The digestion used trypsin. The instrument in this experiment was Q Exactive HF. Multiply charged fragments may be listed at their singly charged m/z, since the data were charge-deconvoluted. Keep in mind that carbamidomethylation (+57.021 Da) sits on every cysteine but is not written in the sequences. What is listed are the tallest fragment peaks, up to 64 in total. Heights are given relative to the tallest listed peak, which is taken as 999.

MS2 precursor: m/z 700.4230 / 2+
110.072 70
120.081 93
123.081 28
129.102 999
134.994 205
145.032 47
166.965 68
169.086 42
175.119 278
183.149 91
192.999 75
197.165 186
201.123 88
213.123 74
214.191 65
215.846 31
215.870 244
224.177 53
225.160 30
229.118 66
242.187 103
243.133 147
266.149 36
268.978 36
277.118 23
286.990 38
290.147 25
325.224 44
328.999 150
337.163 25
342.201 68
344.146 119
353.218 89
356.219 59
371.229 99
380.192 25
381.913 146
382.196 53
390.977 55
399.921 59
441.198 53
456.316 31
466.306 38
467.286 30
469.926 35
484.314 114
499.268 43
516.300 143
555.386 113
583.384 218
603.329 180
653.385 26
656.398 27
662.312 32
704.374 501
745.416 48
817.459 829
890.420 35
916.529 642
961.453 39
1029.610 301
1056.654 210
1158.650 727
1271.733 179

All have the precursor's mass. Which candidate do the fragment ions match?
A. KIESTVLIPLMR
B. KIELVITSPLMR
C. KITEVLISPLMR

Final answer: B, KIELVITSPLMR.

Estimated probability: 99%
Interpreted peaks: 817.459 -> y7, 1158.650 -> y10, 916.529 -> y8, 704.374 -> y6, 1029.610 -> y9, 175.119 -> y1, 583.384 -> b5, 603.329 -> y5, 1271.733 -> y11, 243.133 -> internal IE, 516.300 -> y4, 484.314 -> b4, 555.386 -> a5, 242.187 -> b2, 371.229 -> b3, 353.218 -> b3-H2O, 342.201 -> internal ELV, 214.191 -> a2, 356.219 -> internal IEL, 224.177 -> b2-H2O, 499.268 -> y4-NH3, 466.306 -> b4-H2O, 456.316 -> a4, 225.160 -> b2-NH3, 467.286 -> b4-NH3